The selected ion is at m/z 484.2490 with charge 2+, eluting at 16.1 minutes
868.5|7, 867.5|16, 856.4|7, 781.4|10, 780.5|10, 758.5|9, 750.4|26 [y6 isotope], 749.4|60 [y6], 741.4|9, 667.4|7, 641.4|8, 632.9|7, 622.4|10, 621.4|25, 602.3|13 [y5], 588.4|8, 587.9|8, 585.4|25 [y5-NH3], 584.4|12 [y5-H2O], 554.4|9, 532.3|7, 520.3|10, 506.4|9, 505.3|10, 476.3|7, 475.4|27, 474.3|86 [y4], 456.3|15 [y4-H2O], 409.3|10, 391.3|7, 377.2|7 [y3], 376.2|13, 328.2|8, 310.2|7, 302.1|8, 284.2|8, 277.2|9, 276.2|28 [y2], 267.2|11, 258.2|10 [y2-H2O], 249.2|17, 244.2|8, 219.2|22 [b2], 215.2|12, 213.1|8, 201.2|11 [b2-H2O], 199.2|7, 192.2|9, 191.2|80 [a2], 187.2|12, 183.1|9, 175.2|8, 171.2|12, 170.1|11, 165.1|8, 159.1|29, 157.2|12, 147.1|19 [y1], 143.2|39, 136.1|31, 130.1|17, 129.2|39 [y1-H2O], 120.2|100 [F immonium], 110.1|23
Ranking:
  AFFQPTEK	0.99
PTMs: none
Molecular formula: C46H66N10O13
Theoretical neutral mass: 966.4811 Da
Intensity explained: 49%
From protein: Transcriptional regulator, RpiR family (Nmar_0167, A9A1U2)
Order not fixed by the main ion series: A1-F2

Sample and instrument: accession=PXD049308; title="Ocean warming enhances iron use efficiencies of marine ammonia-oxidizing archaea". Organism(s): Nitrosopumilus maritimus SCM1. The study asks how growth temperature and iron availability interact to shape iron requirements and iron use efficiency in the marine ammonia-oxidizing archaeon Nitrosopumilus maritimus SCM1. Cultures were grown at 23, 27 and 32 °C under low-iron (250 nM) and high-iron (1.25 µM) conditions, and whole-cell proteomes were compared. The sample: strain: SCM1; material: whole cells; medium: trace metal clean medium with 1 mM ammonia. The digesting enzyme was trypsin. Mass spectrometer: Orbitrap Fusion. Fragment m/z values are accurate only to about 0.5.